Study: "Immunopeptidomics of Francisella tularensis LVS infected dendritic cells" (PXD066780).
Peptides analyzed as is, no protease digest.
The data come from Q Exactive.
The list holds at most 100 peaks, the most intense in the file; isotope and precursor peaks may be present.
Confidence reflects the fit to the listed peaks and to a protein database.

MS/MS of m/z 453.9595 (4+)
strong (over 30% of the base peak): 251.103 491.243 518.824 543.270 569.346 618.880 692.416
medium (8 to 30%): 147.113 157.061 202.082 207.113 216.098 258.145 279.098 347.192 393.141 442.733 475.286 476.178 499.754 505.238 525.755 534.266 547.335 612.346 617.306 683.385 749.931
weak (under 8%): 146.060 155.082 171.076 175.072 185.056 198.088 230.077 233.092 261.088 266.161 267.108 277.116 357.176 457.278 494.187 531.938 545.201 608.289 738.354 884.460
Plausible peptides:
1. DYNTSFSNSNAHKAEK: 99%
Mods: none
Error: +0.8 ppm
Share of listed intensity explained: 54%
Bonds covered: 11 of 15
From protein: Semaphorin-6D (Sema6d, Q76KF0)
Neutral mass: 1811.809 Da
Peak assignments:
mz,ion
147.11,y1
198.09,internal NT-H2O
202.08,internal SN
216.10,internal NT
251.10,a2
258.15,y2-H2O
261.09,b2-H2O
266.16,internal HK
279.10,b2
347.19,y3
393.14,b3
442.73,y8++
457.28,y4-H2O
475.29,y4
476.18,b4-H2O
491.24,y9-NH3++
494.19,b4
499.75,y9++
534.27,y10-H2O++
543.27,y10++
608.29,y11-NH3++
612.35,y5
683.39,y6
884.46,y8